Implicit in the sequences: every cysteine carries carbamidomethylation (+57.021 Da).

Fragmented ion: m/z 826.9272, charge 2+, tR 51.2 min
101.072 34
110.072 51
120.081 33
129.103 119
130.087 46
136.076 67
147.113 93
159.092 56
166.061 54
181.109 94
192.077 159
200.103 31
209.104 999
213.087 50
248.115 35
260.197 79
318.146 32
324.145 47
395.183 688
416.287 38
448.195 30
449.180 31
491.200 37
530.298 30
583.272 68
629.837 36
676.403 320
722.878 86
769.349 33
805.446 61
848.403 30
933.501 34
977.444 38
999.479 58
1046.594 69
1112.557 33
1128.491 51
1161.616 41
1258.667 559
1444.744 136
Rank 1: AHWPDLQEPYGVIK, probability 99%
Modifications: none
Monoisotopic mass: 1651.8358 Da
Matched intensity: 87%
Bonds covered: 10 of 13
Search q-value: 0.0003
Specificity: one end was not made by the enzyme
Residues the ladder does not order: A1-H2, P9-Y10, G11-V12
What each peak is: 147.11 y1; 260.20 y2; 416.29 y4; 676.40 y6; 805.45 y7; 933.50 y8; 1046.59 y9; 1161.62 y10; 1258.67 y11; 629.84 y11 2+; 1444.74 y12; 722.88 y12 2+; 209.10 b2; 395.18 b3; 848.40 b7; 977.44 b8; 129.10 y1-H2O; 130.09 y1-NH3; 181.11 a2; 213.09 internal-PD; 318.15 internal-PYG; 324.15 internal-HW; 530.30 internal-PYGVI; 583.27 internal-PDLQE; 101.07 immonium Q; 110.07 immonium H; 136.08 immonium Y; 159.09 immonium W

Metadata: The sample material stems from Actinia fragacea. Experimental condition: extract: SDT buffer protein extract, trypsin digest. Proteins were cut into peptides with trypsin. Instrument: Q Exactive HF; fragmentation: HCD.